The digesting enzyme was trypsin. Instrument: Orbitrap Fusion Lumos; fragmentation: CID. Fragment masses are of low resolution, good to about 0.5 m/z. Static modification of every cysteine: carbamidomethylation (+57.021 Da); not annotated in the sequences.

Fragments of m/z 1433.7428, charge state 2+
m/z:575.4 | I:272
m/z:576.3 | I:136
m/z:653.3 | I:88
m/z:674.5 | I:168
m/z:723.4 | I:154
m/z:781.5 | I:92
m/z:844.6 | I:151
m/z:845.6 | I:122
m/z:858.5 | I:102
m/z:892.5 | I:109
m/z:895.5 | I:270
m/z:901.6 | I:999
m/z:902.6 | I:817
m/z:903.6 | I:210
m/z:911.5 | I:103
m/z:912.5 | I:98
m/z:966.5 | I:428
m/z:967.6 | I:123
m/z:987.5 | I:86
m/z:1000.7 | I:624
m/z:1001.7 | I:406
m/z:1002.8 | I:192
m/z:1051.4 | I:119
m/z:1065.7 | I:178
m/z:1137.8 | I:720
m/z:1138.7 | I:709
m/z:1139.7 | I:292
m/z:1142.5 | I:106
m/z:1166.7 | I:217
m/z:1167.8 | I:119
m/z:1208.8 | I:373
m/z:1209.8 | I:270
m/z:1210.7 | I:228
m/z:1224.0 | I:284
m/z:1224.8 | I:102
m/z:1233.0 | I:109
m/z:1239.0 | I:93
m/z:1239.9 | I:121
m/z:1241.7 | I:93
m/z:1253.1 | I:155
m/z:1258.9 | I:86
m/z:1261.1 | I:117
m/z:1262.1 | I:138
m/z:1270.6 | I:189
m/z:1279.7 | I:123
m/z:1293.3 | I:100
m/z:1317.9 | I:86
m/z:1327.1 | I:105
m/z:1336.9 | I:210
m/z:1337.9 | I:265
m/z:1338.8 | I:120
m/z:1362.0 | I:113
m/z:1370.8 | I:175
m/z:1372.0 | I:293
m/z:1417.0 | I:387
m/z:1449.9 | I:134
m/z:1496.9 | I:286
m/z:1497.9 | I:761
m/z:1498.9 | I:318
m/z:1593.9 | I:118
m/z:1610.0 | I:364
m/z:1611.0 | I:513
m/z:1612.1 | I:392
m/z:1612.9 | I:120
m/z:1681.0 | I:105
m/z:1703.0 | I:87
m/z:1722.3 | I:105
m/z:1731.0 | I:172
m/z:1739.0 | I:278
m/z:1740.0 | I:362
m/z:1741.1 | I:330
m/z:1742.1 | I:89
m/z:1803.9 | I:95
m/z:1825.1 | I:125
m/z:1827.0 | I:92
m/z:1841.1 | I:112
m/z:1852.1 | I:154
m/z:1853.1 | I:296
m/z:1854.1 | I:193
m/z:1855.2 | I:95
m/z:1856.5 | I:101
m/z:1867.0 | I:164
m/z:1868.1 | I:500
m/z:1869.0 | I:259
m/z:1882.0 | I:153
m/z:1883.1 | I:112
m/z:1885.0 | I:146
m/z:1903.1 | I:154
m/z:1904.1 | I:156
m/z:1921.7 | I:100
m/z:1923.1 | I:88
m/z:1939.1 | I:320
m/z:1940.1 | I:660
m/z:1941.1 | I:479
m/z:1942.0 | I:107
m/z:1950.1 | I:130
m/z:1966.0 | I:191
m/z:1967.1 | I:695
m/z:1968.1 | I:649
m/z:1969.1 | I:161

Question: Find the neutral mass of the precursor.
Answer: 2865.471 Da, the result of (m/z minus 1.00728) times 2.

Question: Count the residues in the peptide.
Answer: Residue count: 26.

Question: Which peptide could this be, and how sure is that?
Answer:
#1 SQLQQTLESLELCQAHVGGLVLTDAR (high)

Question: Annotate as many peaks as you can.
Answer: 901.6 [y9], 1137.8 [y11], 1000.7 [y10], 1001.7 [y10 M+1], 1208.8 [y12], 1610.0 [y15], 1740.0 [y16 M+1], 1939.1 [y18], 1496.9 [y14], 1739.0 [y16], 575.4 [y5], 1209.8 [y12 M+1], 1336.9 [y13], 1966.0 [b17], 1370.8 [b12], 674.5 [y6], 1867.0 [b16], 1852.1 [y17], 844.6 [y8], 576.3 [y5 M+1], 911.5 [b8-NH3], 781.5 [b7-H2O], 987.5 [a9]